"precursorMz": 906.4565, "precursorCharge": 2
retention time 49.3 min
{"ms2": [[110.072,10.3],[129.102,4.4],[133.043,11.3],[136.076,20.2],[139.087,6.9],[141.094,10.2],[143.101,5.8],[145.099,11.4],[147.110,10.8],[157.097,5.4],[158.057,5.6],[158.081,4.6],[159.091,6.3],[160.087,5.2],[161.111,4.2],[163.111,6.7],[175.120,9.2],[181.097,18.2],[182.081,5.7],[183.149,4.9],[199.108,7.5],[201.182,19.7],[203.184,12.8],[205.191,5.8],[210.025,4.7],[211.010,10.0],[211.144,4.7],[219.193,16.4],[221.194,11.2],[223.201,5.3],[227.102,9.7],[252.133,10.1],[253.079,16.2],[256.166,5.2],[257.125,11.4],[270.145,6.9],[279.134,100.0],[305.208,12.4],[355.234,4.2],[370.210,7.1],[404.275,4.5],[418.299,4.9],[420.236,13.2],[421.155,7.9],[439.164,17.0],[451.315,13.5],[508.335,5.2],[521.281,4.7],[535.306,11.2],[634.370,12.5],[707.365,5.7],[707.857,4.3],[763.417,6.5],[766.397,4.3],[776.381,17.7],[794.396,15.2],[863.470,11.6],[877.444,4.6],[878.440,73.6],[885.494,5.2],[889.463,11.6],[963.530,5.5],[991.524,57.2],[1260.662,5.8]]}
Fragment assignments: 182.081 is y1, 279.134 is y2, 439.164 is y3, 535.306 is b2, 634.370 is b3, 763.417 is b4, 878.440 is b5, 991.524 is b6, 1260.662 is b9, 421.155 is y3-H2O, 963.530 is a6, 181.097 is int(PT-H2O), 183.149 is int(IP-CO), 199.108 is int(PT), 211.144 is int(IP), 252.133 is int(PTA-H2O), 270.145 is int(PTA), 133.043 is imm(C(cam)), 136.076 is imm(Y)
Match: (itraq8)-TEVEDIPTALC(cam)PY
Est. probability: 0.99
Next best: none found
Modified residues: an iTRAQ 8-plex tag on the N-terminus and carbamidomethylation on C11 | Error: +1.0 ppm | Matched intensity: 50% | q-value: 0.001 | Protein match: Splicing factor 3B subunit 3 (C7M84_002322, A0A3R7PPX7) | Protein positions: 299-311 | Observed mass: 1810.898 Da | Termini: one end was not made by the enzyme | Order not fixed by the main ion series: T1-E2, P7-A9

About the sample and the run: Species sampled: Penaeus vannamei. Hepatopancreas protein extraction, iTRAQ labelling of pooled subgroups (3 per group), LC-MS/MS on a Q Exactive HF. Conditions of this sample: material: hepatopancreas; treatment: white spot syndrome virus infection; time: 12 h post infection. The protein sample was treated with trypsin for digestion. The mass spectrometer was Q Exactive HF.